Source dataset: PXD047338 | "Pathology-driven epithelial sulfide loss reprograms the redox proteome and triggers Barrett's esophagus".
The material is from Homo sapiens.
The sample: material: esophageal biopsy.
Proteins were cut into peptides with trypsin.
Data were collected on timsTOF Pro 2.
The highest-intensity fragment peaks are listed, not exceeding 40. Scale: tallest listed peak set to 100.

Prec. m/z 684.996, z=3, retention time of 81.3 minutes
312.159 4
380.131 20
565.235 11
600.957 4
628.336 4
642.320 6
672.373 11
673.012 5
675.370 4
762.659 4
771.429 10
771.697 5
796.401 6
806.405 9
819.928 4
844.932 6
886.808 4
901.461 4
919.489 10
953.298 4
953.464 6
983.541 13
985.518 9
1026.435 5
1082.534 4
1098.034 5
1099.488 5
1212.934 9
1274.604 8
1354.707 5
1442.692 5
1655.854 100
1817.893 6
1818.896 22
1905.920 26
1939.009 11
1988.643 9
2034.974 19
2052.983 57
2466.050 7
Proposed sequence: FSM[Dioxidation]PGFKGEGPDVDVTLPK
Confidence: low
What each peak is: 380.131: b3-H2O | 819.928: y16-NH3++ | 953.464: y18++ | 983.541: y9 | 1354.707: y13 | 1655.854: y16 | 1818.896: y17 | 1905.920: y18 | 2052.983: precursor